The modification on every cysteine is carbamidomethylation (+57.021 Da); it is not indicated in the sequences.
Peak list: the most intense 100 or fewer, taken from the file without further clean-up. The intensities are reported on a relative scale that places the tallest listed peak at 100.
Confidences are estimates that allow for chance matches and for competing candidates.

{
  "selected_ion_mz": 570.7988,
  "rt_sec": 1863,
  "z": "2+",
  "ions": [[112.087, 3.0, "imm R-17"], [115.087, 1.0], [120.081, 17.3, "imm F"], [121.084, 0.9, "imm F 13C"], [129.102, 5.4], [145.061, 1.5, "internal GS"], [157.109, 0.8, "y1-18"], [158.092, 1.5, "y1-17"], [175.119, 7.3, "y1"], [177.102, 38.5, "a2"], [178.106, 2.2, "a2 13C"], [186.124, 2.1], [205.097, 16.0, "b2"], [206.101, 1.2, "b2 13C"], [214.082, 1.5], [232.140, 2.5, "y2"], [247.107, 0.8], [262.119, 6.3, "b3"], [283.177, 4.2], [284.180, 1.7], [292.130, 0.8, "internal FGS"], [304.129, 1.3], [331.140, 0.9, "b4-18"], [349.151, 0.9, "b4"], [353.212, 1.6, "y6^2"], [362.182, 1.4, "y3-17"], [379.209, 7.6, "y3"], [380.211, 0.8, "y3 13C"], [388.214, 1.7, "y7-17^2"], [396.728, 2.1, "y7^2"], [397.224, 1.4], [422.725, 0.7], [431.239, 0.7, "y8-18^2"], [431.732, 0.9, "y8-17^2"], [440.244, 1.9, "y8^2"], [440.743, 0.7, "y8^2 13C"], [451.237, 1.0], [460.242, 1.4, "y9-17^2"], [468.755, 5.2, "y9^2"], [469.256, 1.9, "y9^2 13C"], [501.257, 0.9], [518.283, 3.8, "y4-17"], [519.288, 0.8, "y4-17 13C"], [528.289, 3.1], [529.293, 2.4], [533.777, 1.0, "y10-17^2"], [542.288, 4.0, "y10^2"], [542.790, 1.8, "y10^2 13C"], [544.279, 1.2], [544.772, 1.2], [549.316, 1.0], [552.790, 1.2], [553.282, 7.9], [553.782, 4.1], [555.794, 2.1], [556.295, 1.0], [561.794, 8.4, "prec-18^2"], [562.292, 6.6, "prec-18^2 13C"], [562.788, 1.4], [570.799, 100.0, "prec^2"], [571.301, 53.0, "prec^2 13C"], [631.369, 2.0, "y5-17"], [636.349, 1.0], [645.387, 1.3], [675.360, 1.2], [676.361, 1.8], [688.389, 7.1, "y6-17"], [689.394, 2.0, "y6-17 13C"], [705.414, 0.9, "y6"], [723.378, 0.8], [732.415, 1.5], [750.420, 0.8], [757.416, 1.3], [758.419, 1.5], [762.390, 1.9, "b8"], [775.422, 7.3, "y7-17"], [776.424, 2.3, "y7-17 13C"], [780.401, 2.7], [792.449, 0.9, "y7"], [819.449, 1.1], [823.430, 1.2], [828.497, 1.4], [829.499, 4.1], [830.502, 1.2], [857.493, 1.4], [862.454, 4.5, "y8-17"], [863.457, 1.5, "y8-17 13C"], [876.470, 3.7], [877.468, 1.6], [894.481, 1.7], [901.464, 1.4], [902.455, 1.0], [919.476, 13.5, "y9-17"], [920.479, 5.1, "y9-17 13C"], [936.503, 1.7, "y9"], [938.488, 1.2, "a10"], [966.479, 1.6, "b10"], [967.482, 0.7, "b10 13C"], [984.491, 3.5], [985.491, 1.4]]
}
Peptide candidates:
#1 GFGSSGLRFGR	confident, 99%
Modifications: none; Formula: C50H77N17O14; Explained intensity: 81%; Cleavages seen: 8 of 10; Precursor neutral mass: 1139.583 Da; Order not fixed by the main ion series: G6-R8

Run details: Conditions of this sample: run type: standard. For these spectra the fragmentation method was HCD. Sample: chemically synthesised peptides.